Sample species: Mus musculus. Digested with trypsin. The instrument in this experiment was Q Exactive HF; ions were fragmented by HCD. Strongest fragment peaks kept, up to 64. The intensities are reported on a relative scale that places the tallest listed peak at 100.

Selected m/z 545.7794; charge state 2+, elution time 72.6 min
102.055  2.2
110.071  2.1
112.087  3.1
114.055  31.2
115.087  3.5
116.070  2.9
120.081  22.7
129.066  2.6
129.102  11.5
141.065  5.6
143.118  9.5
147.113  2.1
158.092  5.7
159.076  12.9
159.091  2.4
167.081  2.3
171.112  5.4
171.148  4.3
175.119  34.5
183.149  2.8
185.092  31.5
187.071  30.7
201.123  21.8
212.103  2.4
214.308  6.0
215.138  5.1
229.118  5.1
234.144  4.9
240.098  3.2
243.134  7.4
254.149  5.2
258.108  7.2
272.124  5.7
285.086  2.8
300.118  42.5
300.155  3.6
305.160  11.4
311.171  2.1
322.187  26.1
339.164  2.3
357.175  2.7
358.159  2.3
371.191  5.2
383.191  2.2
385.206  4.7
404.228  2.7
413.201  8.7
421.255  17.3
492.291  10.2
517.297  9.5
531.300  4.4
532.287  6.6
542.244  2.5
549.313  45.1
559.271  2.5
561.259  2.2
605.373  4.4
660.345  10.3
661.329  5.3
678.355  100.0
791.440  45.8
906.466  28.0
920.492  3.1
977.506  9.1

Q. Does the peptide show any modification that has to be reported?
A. Yes, the peptide bears acetylation on the N-terminus.

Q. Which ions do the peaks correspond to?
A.
y1 +R	175.119
y2 +F	322.187
y3 +V	421.255
y4 +Q	549.313
y5 +E	678.355
y6 +I	791.440
y7 +D	906.466
y8 +A	977.506
b1 +[+42.0106]-A	114.055
b2 +A	185.092
b3 +D	300.118
b4 +I	413.201
b5 +E	542.244
y1-17	158.092
y2-17	305.160
y3-17	404.228
y4-18	531.300
y4-17	532.287
y5-18	660.345
y5-17	661.329
b2-18	167.081
a3	272.124
a4	385.206
int AD-28	159.076
int AD	187.071
int DI-28	201.123
int IE-28	215.138
int DI	229.118
int EQ-18	240.098
int IE	243.134
int EQ	258.108
int ADI	300.155
int EQV-18	339.164
int EQV	357.175
int DIE	358.159
int IEQ	371.191
E immonium	102.055
R-17 immonium	112.087
F immonium	120.081

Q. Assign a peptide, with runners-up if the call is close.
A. [+42.0106]-AADIEQVFR (99%)

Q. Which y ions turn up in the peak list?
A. y1, y2, y3, y4, y5, y6, y7 and y8.